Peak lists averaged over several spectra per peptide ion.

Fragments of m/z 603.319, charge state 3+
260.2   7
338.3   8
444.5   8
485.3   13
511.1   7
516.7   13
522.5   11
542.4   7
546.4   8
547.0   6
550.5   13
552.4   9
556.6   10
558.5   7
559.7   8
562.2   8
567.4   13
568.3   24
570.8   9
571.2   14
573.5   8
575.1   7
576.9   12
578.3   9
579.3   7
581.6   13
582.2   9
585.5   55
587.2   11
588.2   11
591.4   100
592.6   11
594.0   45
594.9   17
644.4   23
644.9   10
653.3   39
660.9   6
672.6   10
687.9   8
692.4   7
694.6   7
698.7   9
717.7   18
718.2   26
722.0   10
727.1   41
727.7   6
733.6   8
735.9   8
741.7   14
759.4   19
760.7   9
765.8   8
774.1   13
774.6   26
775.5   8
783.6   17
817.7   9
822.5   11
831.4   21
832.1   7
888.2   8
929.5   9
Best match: EIIFTSGATESNNAILK (prob. 0.99)
Modifications: none
Chemical formula: C79H130N20O28
Theoretical neutral mass: 1806.9363 Da
Intensity explained: 23%
Backbone bonds with an ion: 7 of 16
Protein: Probable cysteine desulfurase, mitochondrial (SPBC21D10.11c, O74351)
Position in protein: 165-181
Residues the ladder does not order: E1-I2, T5-E10, N13-I15, L16-K17
Peak labels:
260.2  y2
338.3  b3-H2O
444.5  y4 or y8^2
485.3  b4-H2O
558.5  y5
594.0  y12-H2O^2
653.3  y13^2
672.6  y6
727.1  y14^2
759.4  y7
783.6  y15^2

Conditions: The sample analysed here came from Schizosaccharomyces pombe. Fragmentation type: CID. Fragment m/z values are accurate only to about 0.5.